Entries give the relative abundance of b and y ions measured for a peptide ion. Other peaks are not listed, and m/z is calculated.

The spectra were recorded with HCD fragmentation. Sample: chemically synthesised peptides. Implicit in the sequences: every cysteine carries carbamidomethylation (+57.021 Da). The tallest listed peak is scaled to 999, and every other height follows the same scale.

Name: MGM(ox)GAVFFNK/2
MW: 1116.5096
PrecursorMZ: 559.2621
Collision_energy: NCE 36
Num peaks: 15
147.113 425 y1
189.069 464 b2
261.156 999 y2
336.105 160 b3
393.126 38 b4
408.224 748 y3
464.163 83 b5
465.231 16 y8 2+
555.293 938 y4
563.232 63 b6
654.361 450 y5
725.398 191 y6
782.420 751 y7
929.455 63 y8
986.476 192 y9

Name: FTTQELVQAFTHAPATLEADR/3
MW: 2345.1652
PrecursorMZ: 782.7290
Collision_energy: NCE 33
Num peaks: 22
175.119 249 y1
249.123 238 b2
361.183 97 y3
472.246 94 y9 2+
540.775 73 y10 2+
607.272 81 b5
664.833 80 y12 2+
700.352 66 y13 2+
702.351 75 b12 2+
720.356 57 b6
764.381 145 y14 2+
775.394 80 y7
813.915 165 y15 2+
870.457 170 y16 2+
872.439 999 b16 2+
872.447 999 y8
934.979 233 y17 2+
943.484 388 y9
999.008 78 y18 2+
1049.532 96 y19 2+
1080.543 185 y10
1181.591 198 y11

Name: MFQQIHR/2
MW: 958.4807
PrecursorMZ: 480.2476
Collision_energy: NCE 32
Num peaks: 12
175.119 445 y1
279.116 157 b2
312.178 341 y2
341.193 62 y5 2+
407.175 77 b3
414.727 237 y6 2+
425.262 338 y3
535.233 48 b4
553.320 683 y4
648.317 30 b5
681.379 999 y5
828.448 450 y6